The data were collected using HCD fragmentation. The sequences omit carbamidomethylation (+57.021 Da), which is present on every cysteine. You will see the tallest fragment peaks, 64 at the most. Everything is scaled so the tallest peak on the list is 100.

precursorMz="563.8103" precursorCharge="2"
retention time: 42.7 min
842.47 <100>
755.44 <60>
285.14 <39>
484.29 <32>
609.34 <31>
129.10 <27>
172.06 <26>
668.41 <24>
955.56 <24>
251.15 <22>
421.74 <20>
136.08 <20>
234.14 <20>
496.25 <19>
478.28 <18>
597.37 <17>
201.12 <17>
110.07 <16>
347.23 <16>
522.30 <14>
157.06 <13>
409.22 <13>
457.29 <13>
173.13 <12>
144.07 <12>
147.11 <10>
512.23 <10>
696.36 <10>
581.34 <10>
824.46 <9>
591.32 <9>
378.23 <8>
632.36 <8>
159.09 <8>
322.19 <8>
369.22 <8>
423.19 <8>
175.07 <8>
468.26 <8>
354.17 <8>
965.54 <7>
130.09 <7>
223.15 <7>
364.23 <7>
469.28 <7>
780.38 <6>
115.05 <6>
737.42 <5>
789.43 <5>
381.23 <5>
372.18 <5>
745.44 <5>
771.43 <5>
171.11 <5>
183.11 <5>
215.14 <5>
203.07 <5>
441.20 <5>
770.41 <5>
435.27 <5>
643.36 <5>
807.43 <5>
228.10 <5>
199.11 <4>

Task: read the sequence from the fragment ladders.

Precursor neutral mass is 1125.606 Da (m/z 563.8103, charge state 2+).

y ions read from the C-terminal end; the starting point is water plus a proton (19.018):
y1 147.11: +128.09 = K
y2 234.14: +87.03 = S
y3 347.23: +113.09 = L/I
y4 484.29: +137.06 = H
y5 597.37: +113.08 = L/I
y6 668.41: +71.04 = A
y7 755.44: +87.03 = S
y8 842.47: +87.03 = S
y9 955.56: +113.09 = L/I
Gap from the last y ion to MH+: 171.05 = maybe G + N; order not shown

From a start of one proton (1.007), the b ions read from the N-terminal end:
b 172.06: +171.05 = maybe G + N; order not shown
b 285.14: +113.08 = L/I
b 372.18: +87.04 = S
b 780.38: +408.20 = a gap, not read here
Subtracting water and the last b ion from MH+: 328.22 = a gap, not read here

So far the sequence reads [gap 171.05]LSSALHLSK, with masses in place of the unread parts. Each L may be isoleucine.

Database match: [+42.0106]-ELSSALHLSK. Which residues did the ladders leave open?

171.05 Da is [+42.0106]-E, whose residues add up to 171.053.
Calculated mass 1125.603 Da; observed 1125.606 Da.

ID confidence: firm, 99%
What each peak is:
110.07 → imm(H)
129.10 → y1-H2O
130.09 → y1-NH3
144.07 → a1
147.11 → y1
157.06 → SS-H2O internal
172.06 → b1
173.13 → LS-CO internal
175.07 → SS internal
183.11 → LS-H2O internal
201.12 → LS internal
223.15 → LH-CO internal
234.14 → y2
251.15 → LH internal
285.14 → b2
322.19 → ALH internal
347.23 → y3
354.17 → b3-H2O
364.23 → LHL internal
369.22 → y7-H2O(2+)
372.18 → b3
378.23 → y7(2+)
409.22 → SALH internal
421.74 → y8(2+)
435.27 → ALHL internal
441.20 → b4-H2O
469.28 → y9-H2O(2+)
478.28 → y9(2+)
484.29 → y4
512.23 → b5-H2O
597.37 → y5
668.41 → y6
737.42 → y7-H2O
755.44 → y7
780.38 → b7
824.46 → y8-H2O
842.47 → y8
955.56 → y9